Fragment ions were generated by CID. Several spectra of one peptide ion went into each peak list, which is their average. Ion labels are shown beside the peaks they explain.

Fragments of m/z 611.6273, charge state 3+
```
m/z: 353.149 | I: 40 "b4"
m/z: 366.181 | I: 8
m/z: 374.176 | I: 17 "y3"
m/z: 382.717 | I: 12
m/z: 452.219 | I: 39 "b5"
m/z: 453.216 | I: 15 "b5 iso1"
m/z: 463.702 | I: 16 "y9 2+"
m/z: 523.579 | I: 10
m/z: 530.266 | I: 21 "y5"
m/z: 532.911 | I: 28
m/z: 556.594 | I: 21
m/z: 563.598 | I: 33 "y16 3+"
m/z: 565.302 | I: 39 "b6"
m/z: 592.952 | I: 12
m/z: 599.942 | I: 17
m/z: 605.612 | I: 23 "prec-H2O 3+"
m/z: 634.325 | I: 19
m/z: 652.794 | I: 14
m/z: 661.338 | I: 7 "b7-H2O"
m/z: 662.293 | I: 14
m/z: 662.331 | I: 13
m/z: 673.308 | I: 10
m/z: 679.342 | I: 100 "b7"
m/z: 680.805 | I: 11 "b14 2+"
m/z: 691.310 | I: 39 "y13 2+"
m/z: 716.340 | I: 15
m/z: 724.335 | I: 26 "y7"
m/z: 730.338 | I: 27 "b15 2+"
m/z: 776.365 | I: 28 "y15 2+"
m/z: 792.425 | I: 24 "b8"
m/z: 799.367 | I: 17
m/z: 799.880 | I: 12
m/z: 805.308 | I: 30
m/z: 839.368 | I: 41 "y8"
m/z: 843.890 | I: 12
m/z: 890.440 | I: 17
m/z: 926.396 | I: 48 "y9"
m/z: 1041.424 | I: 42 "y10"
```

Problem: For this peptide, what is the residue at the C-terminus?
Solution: F (phenylalanine).

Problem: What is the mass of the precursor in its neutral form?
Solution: The expression (m/z − 1.00728) × 3 evaluates to 1831.860 Da.

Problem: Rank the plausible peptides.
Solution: GSHAVLNIDSN(deam)GHGVHAF
Match probability: 0.99